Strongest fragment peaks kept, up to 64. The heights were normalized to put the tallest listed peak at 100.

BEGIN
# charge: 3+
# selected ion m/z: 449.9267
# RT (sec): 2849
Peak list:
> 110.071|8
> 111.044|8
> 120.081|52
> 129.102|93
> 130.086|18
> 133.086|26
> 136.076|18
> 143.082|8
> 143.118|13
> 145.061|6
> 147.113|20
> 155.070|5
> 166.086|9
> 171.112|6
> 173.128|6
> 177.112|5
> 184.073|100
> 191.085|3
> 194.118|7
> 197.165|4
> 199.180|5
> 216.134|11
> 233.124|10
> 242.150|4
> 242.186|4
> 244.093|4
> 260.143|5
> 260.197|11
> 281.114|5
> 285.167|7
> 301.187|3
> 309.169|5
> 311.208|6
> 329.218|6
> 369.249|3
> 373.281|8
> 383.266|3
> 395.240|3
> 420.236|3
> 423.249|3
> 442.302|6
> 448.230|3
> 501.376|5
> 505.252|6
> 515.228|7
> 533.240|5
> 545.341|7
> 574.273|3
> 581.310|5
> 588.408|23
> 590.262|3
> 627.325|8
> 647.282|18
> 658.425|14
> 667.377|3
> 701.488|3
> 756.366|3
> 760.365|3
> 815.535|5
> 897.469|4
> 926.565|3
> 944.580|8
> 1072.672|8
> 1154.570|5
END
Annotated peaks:
147.11 → y1 +K
260.20 → y2 +L
373.28 → y3 +L
501.38 → y4 +K
588.41 → y5 +S
701.49 → y6 +I
815.54 → y7 +N
944.58 → y8 +E
1072.67 → y9 +K
145.06 → b2 +GS
533.24 → b5 +MKE
647.28 → b6 +N
760.37 → b7 +I
129.10 → y1-H2O
130.09 → y1-NH3
242.19 → y2-H2O
926.57 → y8-H2O
515.23 → b5-H2O
311.21 → int ISK-H2O
329.22 → int ISK
442.30 → int ISKL
Sequences that fit:
  GSMKENISKLLK (0.99)
PTMs: none
Formula: C58H106N16O18S
Backbone bonds with an ion: 10 of 11
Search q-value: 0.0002
Protein match: Enhancer of mRNA-decapping protein 4 (EDC4, Q6P2E9)
Order not shown by the fragments: G1-S2
Another precursor seems to contribute: RQYGSEGRFTF, 3+, precursor 449.89. Ions: y1 166.09, b2 285.17, b3 448.23, b4 505.25, y5 627.33, y6 756.37

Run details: Sample organism: Homo sapiens. Recorded for this sample: material: lung tumor tissue; clinical group: non-small cell lung carcinoma; extract: MHC class I immunoprecipitation (W6/32), eluted peptides. Enzyme: none (no digestion step). Measured on orbitrap.